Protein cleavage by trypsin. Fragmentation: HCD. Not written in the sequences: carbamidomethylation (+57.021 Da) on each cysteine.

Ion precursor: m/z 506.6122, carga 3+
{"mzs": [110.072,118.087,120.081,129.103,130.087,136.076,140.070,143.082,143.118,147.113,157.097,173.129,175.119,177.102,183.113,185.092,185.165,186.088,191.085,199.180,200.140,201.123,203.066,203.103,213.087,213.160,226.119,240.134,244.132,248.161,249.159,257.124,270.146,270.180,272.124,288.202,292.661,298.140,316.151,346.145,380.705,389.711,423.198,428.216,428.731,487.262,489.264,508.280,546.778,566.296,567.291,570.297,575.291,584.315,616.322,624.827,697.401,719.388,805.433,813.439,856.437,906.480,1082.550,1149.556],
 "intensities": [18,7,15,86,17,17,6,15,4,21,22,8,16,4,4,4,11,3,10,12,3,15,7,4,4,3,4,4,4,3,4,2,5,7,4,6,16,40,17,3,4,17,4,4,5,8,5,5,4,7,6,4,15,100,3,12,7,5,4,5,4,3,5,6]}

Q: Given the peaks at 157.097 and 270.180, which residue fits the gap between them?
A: Gap: 113.083 | Match: leucine or isoleucine (L/I) | Residue mass: 113.084

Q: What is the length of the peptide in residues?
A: Its length is 14 residues.

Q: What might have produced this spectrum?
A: [Carbamyl]-IIVGDATEKDASKK
Estimated confidence: firm

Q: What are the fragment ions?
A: a1 (129.103), y1-17 (130.087), y1 (147.113), b1 (157.097), b2 (270.180), int VGD (272.124), y9(2+) (489.264), y10(2+) (546.778), y11-18(2+) (566.296), y11(2+) (575.291), y12-17(2+) (616.322), y12(2+) (624.827), y7 (805.433), y8 (906.480), y11 (1149.556)

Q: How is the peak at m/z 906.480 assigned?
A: The ion y8 gives the peak at m/z 906.480; it corresponds to the last 8 residues (TEKDASKK), charge 1+.

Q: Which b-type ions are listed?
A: b1 and b2.